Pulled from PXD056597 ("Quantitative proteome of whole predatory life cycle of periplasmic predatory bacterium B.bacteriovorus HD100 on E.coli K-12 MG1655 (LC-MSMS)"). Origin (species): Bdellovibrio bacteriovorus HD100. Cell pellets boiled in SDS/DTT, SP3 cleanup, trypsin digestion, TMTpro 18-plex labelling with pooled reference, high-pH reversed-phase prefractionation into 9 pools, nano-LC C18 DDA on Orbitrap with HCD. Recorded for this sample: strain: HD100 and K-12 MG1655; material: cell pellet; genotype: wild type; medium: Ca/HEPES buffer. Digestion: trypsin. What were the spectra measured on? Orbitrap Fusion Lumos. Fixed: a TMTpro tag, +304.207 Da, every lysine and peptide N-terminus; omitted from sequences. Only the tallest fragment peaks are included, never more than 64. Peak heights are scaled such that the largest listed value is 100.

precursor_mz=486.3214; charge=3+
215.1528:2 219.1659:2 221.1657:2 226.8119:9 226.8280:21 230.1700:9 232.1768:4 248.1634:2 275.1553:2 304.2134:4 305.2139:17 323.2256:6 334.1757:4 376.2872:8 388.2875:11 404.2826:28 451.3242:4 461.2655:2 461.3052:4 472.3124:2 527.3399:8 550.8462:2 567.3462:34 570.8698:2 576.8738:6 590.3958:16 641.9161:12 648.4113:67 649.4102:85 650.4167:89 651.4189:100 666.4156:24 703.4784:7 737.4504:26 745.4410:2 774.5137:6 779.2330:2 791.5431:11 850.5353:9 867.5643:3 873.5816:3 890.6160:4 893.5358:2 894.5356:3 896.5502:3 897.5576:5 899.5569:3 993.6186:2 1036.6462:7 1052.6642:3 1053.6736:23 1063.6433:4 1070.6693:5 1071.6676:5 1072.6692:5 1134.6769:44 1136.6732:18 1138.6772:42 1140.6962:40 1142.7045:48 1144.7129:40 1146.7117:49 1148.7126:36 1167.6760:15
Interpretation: VYVAIKR
Est. probability: 0.99
Formula: C56[13C]14H119N13[15N]4O15
Theoretical neutral mass: 1455.9423 Da
Precursor error: +0.1 ppm
Share of listed intensity explained: 24%
Backbone bonds with an ion: 6 of 6
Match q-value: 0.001
From protein: DNA-directed RNA polymerase subunit beta (rpoB, Q6MJ09)
Protein's organism: Bdellovibrio bacteriovorus
Order not shown by the fragments: none
Fragment ions:
215.1528 2 unknown
219.1659 2 unknown
221.1657 2 unknown
226.8119 9 unknown
226.8280 21 unknown
230.1700 9 unknown
232.1768 4 unknown
248.1634 2 unknown
275.1553 2 unknown
304.2134 4 y2++
305.2139 17 cleaved tag
323.2256 6 unknown
334.1757 4 int(YVA)
376.2872 8 a1
388.2875 11 unknown
404.2826 28 b1
451.3242 4 unknown
461.2655 2 unknown
461.3052 4 unknown
472.3124 2 unknown
527.3399 8 y6++
550.8462 2 unknown
567.3462 34 b2
570.8698 2 unknown
576.8738 6 unknown
590.3958 16 y2-NH3
641.9161 12 b6++
648.4113 67 unknown
649.4102 85 unknown
650.4167 89 unknown
651.4189 100 unknown
666.4156 24 b3
703.4784 7 y3-NH3
737.4504 26 b4
745.4410 2 unknown
774.5137 6 y4-NH3
779.2330 2 unknown
791.5431 11 y4
850.5353 9 b5
867.5643 3 unknown
873.5816 3 y5-NH3
890.6160 4 y5
893.5358 2 unknown
894.5356 3 unknown
896.5502 3 unknown
897.5576 5 unknown
899.5569 3 unknown
993.6186 2 unknown
1036.6462 7 y6-NH3
1052.6642 3 unknown
1053.6736 23 y6
1063.6433 4 unknown
1070.6693 5 unknown
1071.6676 5 unknown
1072.6692 5 unknown
1134.6769 44 unknown
1136.6732 18 unknown
1138.6772 42 unknown
1140.6962 40 unknown
1142.7045 48 unknown
1144.7129 40 unknown
1146.7117 49 unknown
1148.7126 36 unknown
1167.6760 15 unknown